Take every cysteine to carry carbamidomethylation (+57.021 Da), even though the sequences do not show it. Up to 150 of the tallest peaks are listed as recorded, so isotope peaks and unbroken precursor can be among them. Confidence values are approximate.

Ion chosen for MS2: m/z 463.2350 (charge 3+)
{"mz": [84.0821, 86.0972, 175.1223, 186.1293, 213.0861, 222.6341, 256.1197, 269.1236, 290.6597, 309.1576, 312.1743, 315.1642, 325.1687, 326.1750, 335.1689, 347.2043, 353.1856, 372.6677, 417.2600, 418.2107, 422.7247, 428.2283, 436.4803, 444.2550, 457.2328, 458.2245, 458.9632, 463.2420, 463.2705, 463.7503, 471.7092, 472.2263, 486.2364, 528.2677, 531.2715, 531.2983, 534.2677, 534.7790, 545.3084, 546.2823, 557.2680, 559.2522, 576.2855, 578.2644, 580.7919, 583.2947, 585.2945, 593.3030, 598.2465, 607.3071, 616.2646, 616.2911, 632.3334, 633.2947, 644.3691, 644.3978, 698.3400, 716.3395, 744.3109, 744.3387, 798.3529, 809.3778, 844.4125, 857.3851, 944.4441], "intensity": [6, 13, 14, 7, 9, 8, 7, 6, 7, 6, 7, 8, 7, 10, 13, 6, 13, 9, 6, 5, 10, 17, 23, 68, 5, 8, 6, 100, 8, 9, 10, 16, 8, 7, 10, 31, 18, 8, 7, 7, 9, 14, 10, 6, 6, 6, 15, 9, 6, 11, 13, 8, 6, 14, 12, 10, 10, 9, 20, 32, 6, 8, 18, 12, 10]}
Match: ARSDEGQLSPATR
How sure: 99%
Other candidates: none
Precursor mass error: -1.4 ppm
Explained intensity: 33%
Cleavages seen: 8 of 12
From protein: Plectin (PLEC, Q15149)
Observed mass: 1386.683 Da
Order not fixed by the main ion series: A1-R2, S3-E5, A11-T12
Peaks accounted for: y1 +R 175.1223 | y3 +AT 347.2043 | y4 +P 444.2550 | y4 2+ 222.6341 | y5 +S 531.2983 | y6 +L 644.3691 | y11 2+ 580.7919 | b5 559.2522 | b6 +G 616.2646 | b7 +Q 744.3387 | b7 2+ 372.6677 | b9 +LS 944.4441 | b12 2+ +PAT 607.3071 | y10-H2O 2+ 528.2677 | b6-H2O 598.2465 | a7 716.3395 | prec-H2O 3+ 457.2328 | immonium L/I 86.0972

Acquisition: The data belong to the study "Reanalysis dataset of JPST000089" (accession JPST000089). The sample was taken from Homo sapiens. Sample details: strain: TIG-120; material: dermal fibroblast cells. The proteins had been digested by trypsin. The instrument in this experiment was TripleTOF 5600.